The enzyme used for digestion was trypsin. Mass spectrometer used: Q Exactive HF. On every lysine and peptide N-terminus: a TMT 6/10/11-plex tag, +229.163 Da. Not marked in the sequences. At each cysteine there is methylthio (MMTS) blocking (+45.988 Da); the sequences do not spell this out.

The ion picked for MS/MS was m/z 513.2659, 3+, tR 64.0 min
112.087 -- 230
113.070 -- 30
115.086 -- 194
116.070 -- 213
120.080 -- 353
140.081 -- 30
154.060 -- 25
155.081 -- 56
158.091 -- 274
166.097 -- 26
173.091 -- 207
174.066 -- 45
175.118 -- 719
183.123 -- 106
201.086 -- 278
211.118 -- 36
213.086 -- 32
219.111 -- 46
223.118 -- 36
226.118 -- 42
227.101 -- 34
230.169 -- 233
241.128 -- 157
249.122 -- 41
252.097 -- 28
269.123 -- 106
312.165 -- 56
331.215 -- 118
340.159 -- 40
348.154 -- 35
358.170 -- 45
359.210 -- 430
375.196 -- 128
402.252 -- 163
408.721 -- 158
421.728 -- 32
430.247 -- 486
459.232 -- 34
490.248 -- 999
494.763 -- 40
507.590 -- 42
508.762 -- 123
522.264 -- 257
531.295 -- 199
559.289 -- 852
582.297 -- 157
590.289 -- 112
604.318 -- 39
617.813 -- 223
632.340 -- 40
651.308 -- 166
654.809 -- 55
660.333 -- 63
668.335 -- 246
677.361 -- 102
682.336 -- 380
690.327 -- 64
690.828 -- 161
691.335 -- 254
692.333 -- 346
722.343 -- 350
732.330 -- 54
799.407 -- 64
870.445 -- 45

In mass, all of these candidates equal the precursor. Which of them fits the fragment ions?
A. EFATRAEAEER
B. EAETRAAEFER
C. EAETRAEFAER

C. The matched b and y ions number 5 for A, 13 for B and 16 for C.

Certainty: 0.90
Peak labels: 175.118: y1, 375.196: y3, 522.264: y4, 651.308: y5, 722.343: y6, 490.248: y8++, 590.289: y10++, 359.210: b1, 430.247: b2, 559.289: b3, 660.333: b4, 408.721: b5++, 508.762: b7++, 582.297: b8++, 617.813: b9++, 682.336: b10++, 158.091: y1-NH3, 358.170: y3-NH3, 799.407: b5-NH3, 870.445: b6-NH3, 331.215: a1, 402.252: a2, 531.295: a3, 632.340: a4, 507.590: precursor-NH3+++, 173.091: int. AE-CO, 201.086: int. AE, 219.111: int. FA, 348.154: int. AEF, 112.087: Imm-R-NH3, 120.080: Imm-F, 230.169: intact tag